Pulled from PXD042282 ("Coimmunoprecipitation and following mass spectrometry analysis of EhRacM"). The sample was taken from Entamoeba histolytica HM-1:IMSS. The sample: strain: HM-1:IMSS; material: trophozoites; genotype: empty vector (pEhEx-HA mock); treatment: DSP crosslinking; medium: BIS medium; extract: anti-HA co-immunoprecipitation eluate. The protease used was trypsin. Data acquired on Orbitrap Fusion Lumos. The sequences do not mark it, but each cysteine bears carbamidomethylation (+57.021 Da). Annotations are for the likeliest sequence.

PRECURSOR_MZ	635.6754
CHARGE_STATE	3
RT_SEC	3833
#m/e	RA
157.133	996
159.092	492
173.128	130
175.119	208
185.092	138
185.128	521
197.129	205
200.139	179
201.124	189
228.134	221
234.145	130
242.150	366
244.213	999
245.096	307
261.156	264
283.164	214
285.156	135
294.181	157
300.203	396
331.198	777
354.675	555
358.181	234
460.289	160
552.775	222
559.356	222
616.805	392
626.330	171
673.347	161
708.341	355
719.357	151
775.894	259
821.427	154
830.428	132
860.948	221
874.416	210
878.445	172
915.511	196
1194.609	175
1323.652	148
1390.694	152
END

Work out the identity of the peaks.
  234.145 y2
  331.198 y3
  830.428 y7
  1194.609 y10
  1323.652 y11
  775.894 y13 2+
  860.948 y15 2+
  185.128 b2
  242.150 b3
  157.133 a2
  285.156 internal-GIN

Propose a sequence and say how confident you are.
LAGINIENHLEELQPSK
Posterior probability: 99%

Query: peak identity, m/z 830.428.
m/z 830.428, ion y7, the last 7 residues (EELQPSK), charge 1+.

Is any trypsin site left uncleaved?
No missed sites.

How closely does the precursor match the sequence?
Error in ppm: +2.1 (calculated m/z 635.6741).

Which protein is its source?
Serine/threonine-protein kinase TOR (EHI_169320, C4M249), residues 1568 to 1584.